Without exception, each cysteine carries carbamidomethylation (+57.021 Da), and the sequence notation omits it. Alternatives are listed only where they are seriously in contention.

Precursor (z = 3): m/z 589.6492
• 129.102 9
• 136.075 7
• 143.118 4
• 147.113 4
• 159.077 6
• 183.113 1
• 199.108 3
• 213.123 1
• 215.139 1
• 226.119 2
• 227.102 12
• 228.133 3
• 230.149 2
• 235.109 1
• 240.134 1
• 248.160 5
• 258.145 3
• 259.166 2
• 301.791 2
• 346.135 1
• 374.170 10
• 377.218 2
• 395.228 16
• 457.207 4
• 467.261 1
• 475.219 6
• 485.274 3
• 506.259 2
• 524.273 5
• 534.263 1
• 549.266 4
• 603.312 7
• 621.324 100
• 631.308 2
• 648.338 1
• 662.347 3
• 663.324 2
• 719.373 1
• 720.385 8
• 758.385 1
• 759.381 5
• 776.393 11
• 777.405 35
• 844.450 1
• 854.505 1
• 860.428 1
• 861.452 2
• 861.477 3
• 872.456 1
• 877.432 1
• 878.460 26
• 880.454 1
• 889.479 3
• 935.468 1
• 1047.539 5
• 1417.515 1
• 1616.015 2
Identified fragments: y1 147.113, y2 248.160, y3 395.228, y4 524.273, y5 621.324, y6 720.385, y7 777.405, y8 878.460, b2 228.133, b4 485.274, b5 648.338, b6 719.373, b7 776.393, b8 889.479, b10 1047.539, y1-18 129.102, y2-18 230.149, y3-18 377.218, y4-18 506.259, y5-18 603.312, b4-18 467.261, b5-17 631.308, b7-18 758.385, b7-17 759.381, b8-17 872.456, a8 861.477, internal TG 159.077, internal PE-28 199.108, internal IT 215.139, internal PE 227.102, internal YA 235.109, internal KE-18 240.134, internal KE 258.145, internal PEF 374.170, internal PEFT 475.219, Imm-Y 136.075
Interpretation: LNKEYAGITGVPEFTK
Confidence: 99%
Mods: none
Elemental formula: C81H127N19O25
Calculated mass: 1765.9251 Da
Mass error: +0.4 ppm
Matched intensity: 89%
Protein match: Aspartate aminotransferase (SMACR_08142, A0A8S8ZH96)
Order not fixed by the main ion series: L1-N2, K3-E4

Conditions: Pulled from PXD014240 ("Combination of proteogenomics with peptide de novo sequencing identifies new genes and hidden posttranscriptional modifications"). The sample was prepared from Sordaria macrospora. Mycelium ground in liquid nitrogen, buffer extraction, ethanol precipitation, trypsin or GluC digestion; fractionated peptides on Ultimate 3000 nanoLC with Q Exactive HF, or unfractionated on Orbitrap Fusion Lumos for label-free quantification and PRM; PEAKS searches. The sample: strain: R19027 (wild type); genotype: wild type; genome: PRJNA391581; material: mycelium; time: 7 days; medium: BMM liquid medium; method: trypsin digestion, pH 8. Protease for the digest: trypsin.